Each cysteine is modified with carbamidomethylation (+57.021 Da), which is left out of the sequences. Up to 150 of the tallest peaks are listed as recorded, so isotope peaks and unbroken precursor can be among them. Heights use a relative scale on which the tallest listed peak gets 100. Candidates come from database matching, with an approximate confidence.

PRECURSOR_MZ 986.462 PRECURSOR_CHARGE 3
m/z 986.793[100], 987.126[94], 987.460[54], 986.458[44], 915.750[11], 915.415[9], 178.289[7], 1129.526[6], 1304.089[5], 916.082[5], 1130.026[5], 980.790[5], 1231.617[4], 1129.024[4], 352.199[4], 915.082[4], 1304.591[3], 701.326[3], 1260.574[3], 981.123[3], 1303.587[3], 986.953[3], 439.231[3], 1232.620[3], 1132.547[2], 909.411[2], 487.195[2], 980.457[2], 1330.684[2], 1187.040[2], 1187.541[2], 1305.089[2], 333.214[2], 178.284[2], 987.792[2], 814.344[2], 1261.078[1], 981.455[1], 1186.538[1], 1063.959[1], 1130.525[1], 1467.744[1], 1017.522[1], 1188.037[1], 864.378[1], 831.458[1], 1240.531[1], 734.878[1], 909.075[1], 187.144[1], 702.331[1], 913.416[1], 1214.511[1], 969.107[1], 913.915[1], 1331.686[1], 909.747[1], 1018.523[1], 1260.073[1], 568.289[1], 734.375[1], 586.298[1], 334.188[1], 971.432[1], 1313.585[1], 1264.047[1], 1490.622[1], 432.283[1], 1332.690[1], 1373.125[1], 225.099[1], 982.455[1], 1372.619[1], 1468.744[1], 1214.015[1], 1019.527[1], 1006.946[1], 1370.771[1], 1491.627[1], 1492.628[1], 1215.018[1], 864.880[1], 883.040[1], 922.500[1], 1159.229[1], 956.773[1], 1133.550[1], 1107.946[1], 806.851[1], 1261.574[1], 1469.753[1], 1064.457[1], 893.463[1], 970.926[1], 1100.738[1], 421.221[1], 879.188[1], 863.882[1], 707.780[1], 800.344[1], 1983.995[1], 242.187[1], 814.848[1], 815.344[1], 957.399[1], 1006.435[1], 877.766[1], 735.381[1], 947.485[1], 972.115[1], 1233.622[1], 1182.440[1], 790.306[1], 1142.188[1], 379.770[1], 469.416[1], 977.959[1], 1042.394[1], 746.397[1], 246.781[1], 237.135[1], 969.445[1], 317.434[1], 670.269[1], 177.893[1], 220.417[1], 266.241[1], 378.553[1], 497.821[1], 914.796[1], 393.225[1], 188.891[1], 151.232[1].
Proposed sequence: TIHSFDPCMACAVHVVDADGNEVVSVK, probability 99%
Calculated mass: 2956.3517 Da | Intensity explained: 90% | Backbone bonds with an ion: 14 of 26 | Organism: Escherichia coli
What each peak is: 187.14 = a2, 225.10 = int(HS), 237.14 = int(VH), 333.21 = y3, 334.19 = b3-H2O, 352.20 = b3, 421.22 = b4-H2O, 432.28 = y4, 439.23 = b4, 487.20 = int(HSFD), 568.29 = b5-H2O, 586.30 = b5, 701.33 = b6, 702.33 = b6 M+1, 734.38 = y14 2+, 734.88 = y14 2+ M+1, 735.38 = y14 2+ M+2, 814.34 = b14 2+, 814.85 = b14 2+ M+1, 815.34 = b14 2+ M+2, 831.46 = y8, 863.88 = b15 2+, 913.42 = b16 2+, 913.92 = b16 2+ M+1, 915.08 = y25 3+, 915.42 = y25 3+ M+1, 915.75 = y25 3+ M+2, 916.08 = y25 3+ M+3, 970.93 = b17 2+, 971.43 = b17 2+ M+1, 980.46 = parent-H2O 3+, 980.79 = parent-NH3 3+, 981.12 = parent-NH3 3+ M+1, 981.46 = parent-NH3 3+ M+2, 986.46 = parent 3+, 986.79 = parent 3+ M+1, 987.13 = parent 3+ M+2, 987.46 = parent 3+ M+3, 1017.52 = y10, 1018.52 = y10 M+1, 1019.53 = y10 M+2, 1063.96 = b19 2+, 1064.46 = b19 2+ M+1, 1129.02 = y21 2+, 1129.53 = y21 2+ M+1, 1130.03 = y21 2+ M+2, 1130.53 = y21 2+ M+3, 1132.55 = y11, 1133.55 = y11 M+1, 1186.54 = y22 2+, 1187.04 = y22 2+ M+1, 1187.54 = y22 2+ M+2, 1188.04 = y22 2+ M+3, 1214.02 = b22 2+, 1214.51 = b22 2+ M+1, 1215.02 = b22 2+ M+2, 1231.62 = y12, 1232.62 = y12 M+1, 1233.62 = y12 M+2, 1260.07 = y23 2+, 1303.59 = y24 2+, 1304.09 = y24 2+ M+1, 1304.59 = y24 2+ M+2, 1305.09 = y24 2+ M+3, 1330.68 = y13, 1331.69 = y13 M+1, 1332.69 = y13 M+2, 1467.74 = y14, 1468.74 = y14 M+1, 1469.75 = y14 M+2, 1490.62 = b13, 1491.63 = b13 M+1, 1492.63 = b13 M+2

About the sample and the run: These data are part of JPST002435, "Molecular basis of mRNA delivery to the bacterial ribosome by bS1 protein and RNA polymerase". The sample comes from Escherichia coli. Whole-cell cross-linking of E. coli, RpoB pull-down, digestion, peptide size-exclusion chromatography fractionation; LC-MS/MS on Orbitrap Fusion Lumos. Sample details: fraction: peptide SEC fraction 7. Protease: trypsin. Mass spectrometer: Orbitrap Fusion Lumos. Fragmentation method: HCD.